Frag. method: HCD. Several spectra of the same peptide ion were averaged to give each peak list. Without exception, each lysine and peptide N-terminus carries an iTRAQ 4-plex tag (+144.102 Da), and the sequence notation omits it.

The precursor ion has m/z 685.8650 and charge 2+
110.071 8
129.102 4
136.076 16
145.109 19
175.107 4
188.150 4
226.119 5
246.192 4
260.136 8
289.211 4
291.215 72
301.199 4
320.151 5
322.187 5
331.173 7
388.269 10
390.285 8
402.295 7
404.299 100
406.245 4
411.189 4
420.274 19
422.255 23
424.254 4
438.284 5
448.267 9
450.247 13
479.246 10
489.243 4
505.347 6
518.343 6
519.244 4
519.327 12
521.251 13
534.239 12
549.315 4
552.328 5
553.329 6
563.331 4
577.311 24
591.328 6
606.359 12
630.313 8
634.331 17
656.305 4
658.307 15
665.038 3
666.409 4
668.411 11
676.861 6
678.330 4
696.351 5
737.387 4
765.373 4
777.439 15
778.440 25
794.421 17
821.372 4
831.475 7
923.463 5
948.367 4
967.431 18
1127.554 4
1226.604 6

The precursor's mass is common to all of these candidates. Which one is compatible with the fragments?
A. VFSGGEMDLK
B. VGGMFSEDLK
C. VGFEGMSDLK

C
b and y ions that find a matching peak: 5 for A, 7 for B and 13 for C.

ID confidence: high
Interpreted peaks: 145.109 whole tag; 291.215 y1; 301.199 b2; 404.299 y2; 420.274 a3; 448.267 b3; 519.327 y3; 549.315 a4; 577.311 b4; 606.359 y4; 634.331 b5; 676.861 p-H2O 2+; 737.387 a6; 765.373 b6; 794.421 y6; 923.463 y7; 967.431 b8; 1127.554 y9